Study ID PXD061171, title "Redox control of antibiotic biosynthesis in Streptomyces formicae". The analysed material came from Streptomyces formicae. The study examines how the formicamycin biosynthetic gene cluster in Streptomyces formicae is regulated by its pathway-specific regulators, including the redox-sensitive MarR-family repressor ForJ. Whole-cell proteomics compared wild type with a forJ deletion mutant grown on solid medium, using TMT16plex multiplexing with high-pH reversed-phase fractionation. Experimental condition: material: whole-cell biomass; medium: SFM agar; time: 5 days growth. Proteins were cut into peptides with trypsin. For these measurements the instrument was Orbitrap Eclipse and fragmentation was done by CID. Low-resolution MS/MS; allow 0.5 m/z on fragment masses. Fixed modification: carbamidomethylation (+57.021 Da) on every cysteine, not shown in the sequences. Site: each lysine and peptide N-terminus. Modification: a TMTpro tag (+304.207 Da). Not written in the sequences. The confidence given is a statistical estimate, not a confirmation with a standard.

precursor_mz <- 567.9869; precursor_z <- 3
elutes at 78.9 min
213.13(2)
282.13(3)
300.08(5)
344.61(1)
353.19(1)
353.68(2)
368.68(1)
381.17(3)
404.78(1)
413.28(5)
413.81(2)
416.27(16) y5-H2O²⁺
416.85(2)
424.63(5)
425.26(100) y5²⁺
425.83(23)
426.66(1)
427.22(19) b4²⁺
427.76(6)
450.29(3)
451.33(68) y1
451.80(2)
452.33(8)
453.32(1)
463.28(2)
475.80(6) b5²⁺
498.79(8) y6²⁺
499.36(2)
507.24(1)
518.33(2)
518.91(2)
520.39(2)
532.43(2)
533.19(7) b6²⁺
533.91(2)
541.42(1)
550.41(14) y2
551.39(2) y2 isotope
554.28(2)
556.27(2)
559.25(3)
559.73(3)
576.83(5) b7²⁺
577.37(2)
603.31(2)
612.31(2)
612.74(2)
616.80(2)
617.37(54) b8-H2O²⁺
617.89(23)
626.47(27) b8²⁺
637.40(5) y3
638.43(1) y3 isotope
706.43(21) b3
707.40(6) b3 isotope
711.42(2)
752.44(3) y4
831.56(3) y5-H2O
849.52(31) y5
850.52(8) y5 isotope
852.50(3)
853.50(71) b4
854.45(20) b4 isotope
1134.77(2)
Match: TNWFPDSVK 0.99
PTMs: only the fixed ones; Theoretical neutral mass: 1700.9383 Da; Mass error: +0.3 ppm; Explained intensity: 78%; Bonds covered: 6 of 8; Organism: Streptomyces formicae; Observed mass: 1700.939 Da